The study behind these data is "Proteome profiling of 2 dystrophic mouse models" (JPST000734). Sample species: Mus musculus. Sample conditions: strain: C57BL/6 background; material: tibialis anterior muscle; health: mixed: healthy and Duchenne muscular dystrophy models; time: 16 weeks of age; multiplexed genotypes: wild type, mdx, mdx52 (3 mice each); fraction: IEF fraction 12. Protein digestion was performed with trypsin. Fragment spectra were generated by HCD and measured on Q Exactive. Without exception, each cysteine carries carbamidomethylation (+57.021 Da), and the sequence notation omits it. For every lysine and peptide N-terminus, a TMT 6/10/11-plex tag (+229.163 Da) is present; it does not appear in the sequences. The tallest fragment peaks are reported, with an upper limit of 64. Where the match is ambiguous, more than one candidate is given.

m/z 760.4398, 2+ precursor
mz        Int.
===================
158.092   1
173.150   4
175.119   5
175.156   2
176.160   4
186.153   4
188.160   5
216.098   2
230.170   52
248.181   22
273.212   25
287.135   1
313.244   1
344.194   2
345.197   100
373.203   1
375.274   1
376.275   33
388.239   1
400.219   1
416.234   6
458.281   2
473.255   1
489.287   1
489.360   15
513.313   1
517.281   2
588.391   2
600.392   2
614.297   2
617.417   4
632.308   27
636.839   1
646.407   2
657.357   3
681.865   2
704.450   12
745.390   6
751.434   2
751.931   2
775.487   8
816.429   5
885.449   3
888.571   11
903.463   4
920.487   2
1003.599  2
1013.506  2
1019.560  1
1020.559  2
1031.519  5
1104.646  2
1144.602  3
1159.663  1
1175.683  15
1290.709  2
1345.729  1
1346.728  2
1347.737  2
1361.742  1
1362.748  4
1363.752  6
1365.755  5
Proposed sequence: N(+0.98)ATDIASQIK
Conf.: 99%
Alternatives: none
Chemical formula: C60[13C]8H116N14[15N]2O22; Error: -0.6 ppm; Explained intensity: 73%; Bond coverage: 9 of 9; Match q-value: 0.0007; Order not fixed by the main ion series: none
Peak identities:
m/z 216.10: internal SQ
m/z 230.17: intact tag
m/z 287.14: internal ASQ
m/z 345.20: b1
m/z 376.28: y1
m/z 388.24: a2
m/z 400.22: internal IASQ
m/z 416.23: b2
m/z 489.29: a3
m/z 489.36: y2
m/z 517.28: b3
m/z 600.39: y3-NH3
m/z 614.30: b4-H2O
m/z 617.42: y3
m/z 632.31: b4
m/z 704.45: y4
m/z 745.39: b5
m/z 751.43: parent-H2O 2+
m/z 751.93: parent-NH3 2+
m/z 775.49: y5
m/z 816.43: b6
m/z 885.45: b7-H2O
m/z 888.57: y6
m/z 903.46: b7
m/z 1003.60: y7
m/z 1013.51: b8-H2O
m/z 1031.52: b8
m/z 1104.65: y8
m/z 1144.60: b9
m/z 1175.68: y9